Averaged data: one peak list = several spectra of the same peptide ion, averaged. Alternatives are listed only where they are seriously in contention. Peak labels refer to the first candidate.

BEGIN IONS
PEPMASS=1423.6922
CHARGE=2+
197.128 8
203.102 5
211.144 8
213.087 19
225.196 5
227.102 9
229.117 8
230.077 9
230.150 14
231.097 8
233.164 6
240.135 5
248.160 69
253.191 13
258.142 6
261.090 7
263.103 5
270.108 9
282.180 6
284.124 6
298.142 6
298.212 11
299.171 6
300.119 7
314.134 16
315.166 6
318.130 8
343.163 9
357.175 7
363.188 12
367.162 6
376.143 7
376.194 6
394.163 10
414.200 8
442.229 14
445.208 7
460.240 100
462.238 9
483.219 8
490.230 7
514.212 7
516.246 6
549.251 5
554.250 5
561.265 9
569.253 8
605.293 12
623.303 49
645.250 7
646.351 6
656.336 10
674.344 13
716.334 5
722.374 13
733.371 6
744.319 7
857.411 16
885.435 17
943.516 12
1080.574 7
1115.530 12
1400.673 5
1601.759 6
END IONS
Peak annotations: 203.102 internal TE-CO | 213.087 internal PD | 229.117 internal DL | 230.077 internal DGG | 230.150 y2-H2O | 231.097 internal TE | 248.160 y2 | 298.212 b3 | 314.134 internal PDT | 315.166 internal LSN | 343.163 internal DGGL | 363.188 y3 | 394.163 internal TEY | 442.229 y4-H2O | 460.240 y4 | 516.246 internal WVTE | 605.293 y5-H2O | 623.303 y5 | 722.374 y6 | 885.435 y7 | 1115.530 y9 | 1400.673 y11 | 1601.759 y13
Assignment: IAIF[+0.9840]DGGLGTADLSNWVTEYVYPDTK
ID confidence: 0.90
PTMs: deamidation on F4
Elemental formula: C131H192N28O43
Monoisotopic mass: 2845.3698 Da
Matched intensity: 58%
Order taken from the database: I1-I3, F4-L13, S14-N15, W16-V17, T18-E19, T25-K26

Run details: The sample analysed here came from Escherichia coli. Precursor fragmentation: HCD.